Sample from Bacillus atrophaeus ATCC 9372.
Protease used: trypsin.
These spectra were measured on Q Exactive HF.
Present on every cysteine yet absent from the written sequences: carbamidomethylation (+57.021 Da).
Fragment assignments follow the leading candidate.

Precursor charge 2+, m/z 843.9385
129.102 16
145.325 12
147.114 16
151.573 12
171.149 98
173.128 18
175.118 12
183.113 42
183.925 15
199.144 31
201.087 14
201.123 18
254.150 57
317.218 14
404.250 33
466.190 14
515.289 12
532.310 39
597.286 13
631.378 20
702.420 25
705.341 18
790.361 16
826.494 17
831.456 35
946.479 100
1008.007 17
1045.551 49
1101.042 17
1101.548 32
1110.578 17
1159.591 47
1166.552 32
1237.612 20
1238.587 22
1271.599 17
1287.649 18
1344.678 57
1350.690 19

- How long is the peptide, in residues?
  Residue count: 17.

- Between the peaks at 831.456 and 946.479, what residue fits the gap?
  The gap comes to 115.023. The residue that fits is aspartate (D), residue mass 115.027.

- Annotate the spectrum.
  - 129.102: y1-H2O
- 147.114: y1
- 173.128: a2
- 183.113: b2-H2O
- 201.087: int(EA)
- 201.123: b2
- 254.150: b3-H2O
- 317.218: y3
- 404.250: y4
- 515.289: y5-NH3
- 532.310: y5
- 631.378: y6
- 702.420: y7
- 831.456: y8
- 946.479: y9
- 1045.551: y10
- 1159.591: y11
- 1287.649: y12
- 1344.678: y13

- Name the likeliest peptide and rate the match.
  VTAAGQNVDEAVQSGLK
Confidence: 99%